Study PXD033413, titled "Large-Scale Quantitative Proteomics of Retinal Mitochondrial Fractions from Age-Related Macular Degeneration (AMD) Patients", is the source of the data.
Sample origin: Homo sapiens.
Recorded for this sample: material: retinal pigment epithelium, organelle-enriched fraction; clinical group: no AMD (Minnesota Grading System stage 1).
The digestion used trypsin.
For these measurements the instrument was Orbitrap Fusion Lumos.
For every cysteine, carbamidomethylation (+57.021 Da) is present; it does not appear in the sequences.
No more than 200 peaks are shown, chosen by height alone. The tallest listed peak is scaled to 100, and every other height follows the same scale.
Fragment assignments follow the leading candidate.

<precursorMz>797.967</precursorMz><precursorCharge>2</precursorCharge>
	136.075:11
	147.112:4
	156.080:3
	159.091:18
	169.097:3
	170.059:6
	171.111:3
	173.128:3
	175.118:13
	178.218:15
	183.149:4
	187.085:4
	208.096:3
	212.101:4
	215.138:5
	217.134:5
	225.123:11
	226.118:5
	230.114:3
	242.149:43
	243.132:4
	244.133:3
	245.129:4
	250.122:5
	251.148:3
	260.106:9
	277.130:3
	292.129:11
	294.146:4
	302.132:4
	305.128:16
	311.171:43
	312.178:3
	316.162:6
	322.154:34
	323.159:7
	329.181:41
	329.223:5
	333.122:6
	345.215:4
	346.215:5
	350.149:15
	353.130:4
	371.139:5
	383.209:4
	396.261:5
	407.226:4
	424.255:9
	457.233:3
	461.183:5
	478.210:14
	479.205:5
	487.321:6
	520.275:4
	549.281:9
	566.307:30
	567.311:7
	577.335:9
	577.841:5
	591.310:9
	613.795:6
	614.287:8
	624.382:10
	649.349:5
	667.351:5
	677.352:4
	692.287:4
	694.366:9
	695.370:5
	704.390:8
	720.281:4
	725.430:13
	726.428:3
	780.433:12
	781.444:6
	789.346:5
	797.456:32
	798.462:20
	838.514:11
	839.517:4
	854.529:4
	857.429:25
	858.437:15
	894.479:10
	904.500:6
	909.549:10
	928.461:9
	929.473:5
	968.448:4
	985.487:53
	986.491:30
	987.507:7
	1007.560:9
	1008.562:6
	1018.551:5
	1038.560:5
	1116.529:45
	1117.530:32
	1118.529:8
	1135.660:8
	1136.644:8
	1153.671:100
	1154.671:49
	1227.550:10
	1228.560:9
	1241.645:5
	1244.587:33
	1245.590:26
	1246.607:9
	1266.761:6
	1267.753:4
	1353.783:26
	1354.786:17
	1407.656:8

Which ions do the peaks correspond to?
147.11 y1; 487.32 y4; 624.38 y5; 725.43 y6; 838.51 y7; 909.55 y8; 1153.67 y10; 577.34 y10(2+); 1266.76 y11; 1353.78 y12; 242.15 b2; 329.18 b3; 1135.66 y10-H2O; 1136.64 y10-NH3; 225.12 b2-NH3; 311.17 b3-H2O; 424.26 b4-H2O; 316.16 internal PFA; 667.35 internal PFALTH; 577.84 y10(2+)+i; 726.43 y6+i; 839.52 y7+i; 1154.67 y10+i; 1354.79 y12+i

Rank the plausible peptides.
LQSLPFALTHLNLK
Reliability: almost certain
Apparently also in the isolation window: WYQMGAYQPFFR, 2+, precursor 797.37. Ions: 175.12 y1; 350.15 b2; 478.21 b3; 566.31 y4; 694.37 y5; 857.43 y6; 928.46 y7; 985.49 y8; 1116.53 y9; 1244.59 y10; 1407.66 y11